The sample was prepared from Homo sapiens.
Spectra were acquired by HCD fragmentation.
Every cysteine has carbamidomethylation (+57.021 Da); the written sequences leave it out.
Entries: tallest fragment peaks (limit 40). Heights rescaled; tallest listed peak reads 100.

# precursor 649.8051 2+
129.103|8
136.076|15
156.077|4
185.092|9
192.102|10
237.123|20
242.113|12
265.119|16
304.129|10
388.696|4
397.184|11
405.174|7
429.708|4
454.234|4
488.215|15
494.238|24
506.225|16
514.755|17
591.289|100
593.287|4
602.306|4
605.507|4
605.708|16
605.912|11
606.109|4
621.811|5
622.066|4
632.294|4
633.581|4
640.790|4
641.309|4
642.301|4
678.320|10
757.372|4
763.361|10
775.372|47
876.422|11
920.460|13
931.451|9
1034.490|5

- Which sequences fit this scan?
  * YTGTTPSPPPGSH [secure]

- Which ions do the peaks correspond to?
  136.076: imm Y | 156.077: y1 | 185.092: internal-PS | 237.123: a2 | 242.113: internal-PGS | 265.119: b2 | 304.129: b3-18 | 397.184: y4 | 405.174: b4-18 | 429.708: y9-18^2+ | 494.238: y5 | 506.225: b5-18 | 591.289: y6 | 678.320: y7 | 757.372: y8-18 | 775.372: y8 | 876.422: y9 | 1034.490: y11